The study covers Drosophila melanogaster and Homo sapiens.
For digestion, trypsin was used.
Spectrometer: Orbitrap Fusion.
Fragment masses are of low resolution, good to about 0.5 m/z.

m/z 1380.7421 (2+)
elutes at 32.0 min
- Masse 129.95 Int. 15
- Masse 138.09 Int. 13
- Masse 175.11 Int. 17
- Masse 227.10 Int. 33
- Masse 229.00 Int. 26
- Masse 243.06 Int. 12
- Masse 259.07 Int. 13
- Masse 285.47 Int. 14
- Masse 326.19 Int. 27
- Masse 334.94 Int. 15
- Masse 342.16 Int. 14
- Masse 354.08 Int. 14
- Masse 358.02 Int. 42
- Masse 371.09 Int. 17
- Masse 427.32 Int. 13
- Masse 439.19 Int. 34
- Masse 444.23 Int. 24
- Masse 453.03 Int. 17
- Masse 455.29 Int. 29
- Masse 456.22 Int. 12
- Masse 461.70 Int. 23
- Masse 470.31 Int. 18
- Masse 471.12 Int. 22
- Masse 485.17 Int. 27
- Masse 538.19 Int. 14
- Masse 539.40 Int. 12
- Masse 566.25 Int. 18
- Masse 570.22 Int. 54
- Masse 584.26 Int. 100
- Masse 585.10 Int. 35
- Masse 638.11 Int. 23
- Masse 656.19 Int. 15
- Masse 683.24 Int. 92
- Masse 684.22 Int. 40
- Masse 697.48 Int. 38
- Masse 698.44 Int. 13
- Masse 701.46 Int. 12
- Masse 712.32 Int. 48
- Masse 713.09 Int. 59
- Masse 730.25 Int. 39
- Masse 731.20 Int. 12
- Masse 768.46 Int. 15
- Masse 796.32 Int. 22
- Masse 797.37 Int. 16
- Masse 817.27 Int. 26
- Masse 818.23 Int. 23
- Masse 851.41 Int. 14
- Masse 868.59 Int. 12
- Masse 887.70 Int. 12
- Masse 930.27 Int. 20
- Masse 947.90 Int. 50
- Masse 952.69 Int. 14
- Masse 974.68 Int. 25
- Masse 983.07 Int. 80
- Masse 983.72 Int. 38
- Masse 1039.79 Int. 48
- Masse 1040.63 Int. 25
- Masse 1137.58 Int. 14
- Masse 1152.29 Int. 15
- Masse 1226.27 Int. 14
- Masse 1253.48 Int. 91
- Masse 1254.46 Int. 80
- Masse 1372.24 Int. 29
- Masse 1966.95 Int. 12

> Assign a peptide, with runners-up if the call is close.
ILVEEVLPMIQNKPPELSPNLAC(+57.02)R, very strong, 99%

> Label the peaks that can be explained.
175.11 y1, 334.94 y2, 730.25 y6, 817.27 y7, 930.27 y8, 1253.48 y11, 983.07 y17++, 1039.79 y18++, 227.10 b2, 326.19 b3, 455.29 b4, 584.26 b5, 683.24 b6, 796.32 b7, 1137.58 b10, 851.41 b15++, 712.32 y6-H2O, 566.25 b5-H2O, 768.46 a7, 456.22 b4 iso1, 585.10 b5 iso1, 684.22 b6 iso1, 731.20 y6 iso1, 1254.46 y11 iso1